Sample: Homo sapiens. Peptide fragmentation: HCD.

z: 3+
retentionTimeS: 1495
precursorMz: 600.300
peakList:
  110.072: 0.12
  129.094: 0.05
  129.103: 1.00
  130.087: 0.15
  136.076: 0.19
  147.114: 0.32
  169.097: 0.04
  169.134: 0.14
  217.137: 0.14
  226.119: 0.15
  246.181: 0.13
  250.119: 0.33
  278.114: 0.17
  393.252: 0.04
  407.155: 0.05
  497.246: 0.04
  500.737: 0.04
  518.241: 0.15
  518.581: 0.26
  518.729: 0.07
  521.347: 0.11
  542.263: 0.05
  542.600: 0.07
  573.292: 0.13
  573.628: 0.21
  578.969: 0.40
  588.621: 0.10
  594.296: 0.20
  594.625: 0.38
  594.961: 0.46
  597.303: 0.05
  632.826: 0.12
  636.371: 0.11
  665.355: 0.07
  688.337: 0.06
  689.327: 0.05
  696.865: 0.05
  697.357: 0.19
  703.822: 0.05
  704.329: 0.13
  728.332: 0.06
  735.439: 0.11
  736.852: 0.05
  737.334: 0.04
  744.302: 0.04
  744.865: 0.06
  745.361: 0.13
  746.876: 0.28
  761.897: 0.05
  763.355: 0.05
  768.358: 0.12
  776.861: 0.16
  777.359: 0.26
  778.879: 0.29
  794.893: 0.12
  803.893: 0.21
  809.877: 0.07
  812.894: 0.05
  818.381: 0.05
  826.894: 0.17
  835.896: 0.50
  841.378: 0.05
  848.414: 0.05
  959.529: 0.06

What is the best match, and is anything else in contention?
{"KNYEASM[+15.9949]SHVDKFVK": 0.99}

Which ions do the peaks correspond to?
110.072	H immonium
129.103	y1-H2O
130.087	y1-NH3
136.076	Y immonium
147.114	y1
226.119	b2-NH3
246.181	y2
393.252	y3
407.155	NYE internal
521.347	y4
578.969	precursor-CH4SO+++
594.296	precursor-H2O+++
594.625	precursor-NH3+++
594.961	precursor-NH3+++ iso1
597.303	y10++
632.826	y11++
636.371	y5
688.337	y12-H2O++
703.822	b12++
735.439	y6
746.876	y13-CH4SO++
768.358	b13-H2O++
777.359	b13++
778.879	y13++
803.893	y14-CH4SO++
818.381	b14-NH3++
826.894	b14++
835.896	y14++
959.529	y8